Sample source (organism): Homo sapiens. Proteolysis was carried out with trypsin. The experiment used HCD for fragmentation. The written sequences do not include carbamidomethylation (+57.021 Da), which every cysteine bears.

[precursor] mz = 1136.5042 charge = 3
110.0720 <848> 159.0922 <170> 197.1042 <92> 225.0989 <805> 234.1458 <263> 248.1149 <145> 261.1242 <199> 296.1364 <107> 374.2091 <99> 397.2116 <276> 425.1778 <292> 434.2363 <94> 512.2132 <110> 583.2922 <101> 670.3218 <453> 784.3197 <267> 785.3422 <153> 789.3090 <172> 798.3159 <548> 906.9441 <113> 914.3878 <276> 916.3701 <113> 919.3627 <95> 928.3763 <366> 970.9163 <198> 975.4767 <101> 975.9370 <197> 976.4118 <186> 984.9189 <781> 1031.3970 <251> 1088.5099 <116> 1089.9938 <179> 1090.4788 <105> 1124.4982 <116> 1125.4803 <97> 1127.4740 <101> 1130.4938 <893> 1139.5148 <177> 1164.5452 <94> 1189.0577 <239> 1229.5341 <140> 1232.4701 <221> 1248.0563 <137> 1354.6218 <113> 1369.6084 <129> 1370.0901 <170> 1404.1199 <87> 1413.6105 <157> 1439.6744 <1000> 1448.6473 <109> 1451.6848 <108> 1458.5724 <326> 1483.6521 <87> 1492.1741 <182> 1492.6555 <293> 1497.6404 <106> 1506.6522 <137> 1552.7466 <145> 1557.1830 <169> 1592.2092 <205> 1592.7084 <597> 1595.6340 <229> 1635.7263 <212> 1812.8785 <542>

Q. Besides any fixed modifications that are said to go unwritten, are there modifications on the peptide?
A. No modification to report.

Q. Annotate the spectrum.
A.
234.1458	y2 +SK
397.2116	y3 +Y
583.2922	y4 +W
670.3218	y5 +S
785.3422	y6 +D
914.3878	y7 +E
1229.5341	y10 +VTD
1439.6744	y12 +PL
1552.7466	y13 +L
1812.8785	y15 +PY
906.9441	y15 2+
975.4767	y16 2+ +H
1088.5099	y18 2+ +PE
1189.0577	y20 2+ +NS
1354.6218	y23 2+ +SED
1448.6473	y25 2+ +ST
1492.1741	y26 2+ +S
1592.2092	y28 2+ +AE
1635.7263	y29 2+ +S
225.0989	b2 +HS
296.1364	b3 +A
425.1778	b4 +E
512.2132	b5 +S
916.3701	b9
1031.3970	b10 +D
1232.4701	b12 +NS
1458.5724	b14 +PE
1595.6340	b15 +H
798.3159	b15 2+
928.3763	b17 2+ +PY
984.9189	b18 2+ +L
1089.9938	b20 2+ +PL
1139.5148	b21 2+ +V
1369.6084	b25 2+
1483.6521	y26-NH3 2+
789.3090	b15-H2O 2+
919.3627	b17-H2O 2+
976.4118	b18-NH3 2+
1404.1199	b26-H2O 2+
1497.6404	b27-NH3 2+
197.1042	a2
1130.4938	precursor-H2O 3+
261.1242	internal-PY
374.2091	internal-PYL
110.0720	Imm-H
159.0922	Imm-W
1592.7084	y28 2+ M+1

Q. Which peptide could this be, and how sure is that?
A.
* HSAESSTSEDNSPEHPYLPLVTDEDSWYSK	0.99